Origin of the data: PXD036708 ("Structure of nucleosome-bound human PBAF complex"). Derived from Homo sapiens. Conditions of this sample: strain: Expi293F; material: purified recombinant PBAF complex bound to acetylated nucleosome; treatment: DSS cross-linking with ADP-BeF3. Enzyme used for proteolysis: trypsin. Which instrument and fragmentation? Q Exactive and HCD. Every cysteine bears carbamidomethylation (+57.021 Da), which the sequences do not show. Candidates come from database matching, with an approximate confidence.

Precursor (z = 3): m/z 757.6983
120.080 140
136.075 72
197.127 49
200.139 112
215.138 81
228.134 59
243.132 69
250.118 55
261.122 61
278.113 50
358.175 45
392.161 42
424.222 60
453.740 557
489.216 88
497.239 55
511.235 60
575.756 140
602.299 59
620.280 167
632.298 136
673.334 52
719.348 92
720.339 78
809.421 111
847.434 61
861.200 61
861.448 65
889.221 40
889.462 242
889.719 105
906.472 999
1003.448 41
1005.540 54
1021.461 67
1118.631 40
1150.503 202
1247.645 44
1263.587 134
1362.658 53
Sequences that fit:
  NYAEYQVCLAAVGLVGDLCR	about even, 60%
Explained peaks:
136.08 → Imm-Y
250.12 → a2
278.11 → b2
620.28 → y5
719.35 → y6
889.46 → y8
Probably co-isolated: ELFQEM[+15.9949]NIELVPPYMIASK [z=3] - b2 243.13, y7 809.42, y8 906.47, y9 1005.54, b8 1021.46, y10 1118.63, b9 1150.50, b10 1263.59, b11 1362.66